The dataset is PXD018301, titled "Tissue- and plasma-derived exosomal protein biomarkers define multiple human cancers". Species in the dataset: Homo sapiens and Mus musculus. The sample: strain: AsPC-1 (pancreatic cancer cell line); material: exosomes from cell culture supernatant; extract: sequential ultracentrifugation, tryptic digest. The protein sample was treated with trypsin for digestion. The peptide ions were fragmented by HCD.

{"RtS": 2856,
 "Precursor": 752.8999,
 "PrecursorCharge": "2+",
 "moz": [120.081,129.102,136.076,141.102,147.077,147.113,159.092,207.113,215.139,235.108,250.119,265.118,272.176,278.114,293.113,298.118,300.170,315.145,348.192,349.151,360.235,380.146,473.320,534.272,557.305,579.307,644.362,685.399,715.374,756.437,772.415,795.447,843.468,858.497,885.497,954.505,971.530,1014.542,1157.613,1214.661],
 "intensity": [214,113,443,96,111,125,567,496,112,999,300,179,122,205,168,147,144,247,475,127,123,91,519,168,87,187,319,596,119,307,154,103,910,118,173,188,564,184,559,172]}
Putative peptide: SFIWQSAPDIGRK [0.99]
Share of listed intensity explained: 69%
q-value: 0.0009
Cleavage: one end was not made by the enzyme
Matched peaks: 147.113 = y1; 360.235 = y3; 473.320 = y4; 685.399 = y6; 756.437 = y7; 843.468 = y8; 971.530 = y9; 1157.613 = y10; 579.307 = y10++; 235.108 = b2; 348.192 = b3; 534.272 = b4; 129.102 = y1-H2O; 954.505 = y9-NH3; 207.113 = a2; 272.176 = internal IW-CO; 300.170 = internal IW; 315.145 = internal WQ; 120.081 = imm F; 159.092 = imm W